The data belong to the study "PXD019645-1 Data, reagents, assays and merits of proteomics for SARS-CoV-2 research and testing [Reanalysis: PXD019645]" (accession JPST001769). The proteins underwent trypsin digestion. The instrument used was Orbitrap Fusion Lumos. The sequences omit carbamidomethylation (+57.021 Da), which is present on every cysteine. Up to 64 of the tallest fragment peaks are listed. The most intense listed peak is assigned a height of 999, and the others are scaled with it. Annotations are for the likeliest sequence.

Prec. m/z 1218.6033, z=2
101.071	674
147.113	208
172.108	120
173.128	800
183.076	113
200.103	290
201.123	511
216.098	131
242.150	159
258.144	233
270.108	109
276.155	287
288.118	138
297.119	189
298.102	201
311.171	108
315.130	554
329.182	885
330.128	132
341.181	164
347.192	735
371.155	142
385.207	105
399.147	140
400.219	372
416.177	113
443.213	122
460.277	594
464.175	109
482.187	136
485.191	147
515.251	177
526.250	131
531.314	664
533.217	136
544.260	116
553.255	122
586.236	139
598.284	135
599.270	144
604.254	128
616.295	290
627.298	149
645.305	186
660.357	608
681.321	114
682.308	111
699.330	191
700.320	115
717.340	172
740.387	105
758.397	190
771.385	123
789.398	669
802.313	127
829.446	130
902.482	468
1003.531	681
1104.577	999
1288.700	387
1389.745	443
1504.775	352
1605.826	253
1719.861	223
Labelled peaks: y10 at 1104.577 | b3 at 329.182 | a2 at 173.128 | y3 at 347.192 | y9 at 1003.531 | Q immonium at 101.071 | y7 at 789.398 | y5 at 531.314 | y6 at 660.357 | y4 at 460.277 | internal QAD at 315.130 | b2 at 201.123 | y8 at 902.482 | y13 at 1389.745 | y12 at 1288.700 | b4 at 400.219 | y14 at 1504.775 | b6 at 616.295 | internal QA at 200.103 | y2 at 276.155 | y15 at 1605.826 | y2-H2O at 258.144 | y16 at 1719.861 | y1 at 147.113 | b7-H2O at 699.330 | b5 at 515.251 | b7 at 717.340 | internal LQ at 242.150 | b6-NH3 at 599.270 | internal ADT at 288.118 | b6-H2O at 598.284 | internal EEA at 330.128 | internal TN at 216.098 | y7-H2O at 771.385 | internal LEEA at 443.213 | internal QA-CO at 172.108 | b7-NH3 at 700.320 | internal QADT at 416.177 | internal ADT-H2O at 270.108 | b3-H2O at 311.171 | internal EALA at 385.207
Candidates:
#1 SLQADTTNTDTALTTLEEALAEK 0.99
Elemental formula: C101H170N26O43
Calculated mass: 2435.1915 Da
Error: +0.2 ppm
Bonds covered: 20 of 22
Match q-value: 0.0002
Precursor neutral mass: 2435.192 Da
Order not fixed by the main ion series: S1-L2, A12-L13